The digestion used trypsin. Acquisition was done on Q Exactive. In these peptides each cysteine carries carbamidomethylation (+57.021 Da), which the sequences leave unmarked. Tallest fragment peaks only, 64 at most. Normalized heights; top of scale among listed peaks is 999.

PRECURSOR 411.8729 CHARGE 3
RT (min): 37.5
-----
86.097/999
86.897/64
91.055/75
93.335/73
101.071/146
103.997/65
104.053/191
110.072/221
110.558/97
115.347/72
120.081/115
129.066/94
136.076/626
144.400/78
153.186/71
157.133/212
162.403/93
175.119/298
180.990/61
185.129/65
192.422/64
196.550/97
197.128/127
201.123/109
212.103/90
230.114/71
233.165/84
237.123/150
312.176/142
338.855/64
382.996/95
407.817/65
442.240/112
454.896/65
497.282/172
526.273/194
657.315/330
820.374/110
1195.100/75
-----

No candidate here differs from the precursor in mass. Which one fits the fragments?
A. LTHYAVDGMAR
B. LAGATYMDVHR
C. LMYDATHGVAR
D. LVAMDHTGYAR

B, namely LAGATYMDVHR. The matched b and y ions number 1 for A, 6 for B, 1 for C and 1 for D.

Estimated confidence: firm
Matched peaks:
imm(L/I)	86.097
int(AG-CO)	101.071
imm(M)	104.053
imm(H)	110.072
int(AG)	129.066
imm(Y)	136.076
a2	157.133
y1	175.119
b2	185.129
int(GAT-H2O)	212.103
int(GAT)	230.114
y2	312.176
y4	526.273
y5	657.315
y6	820.374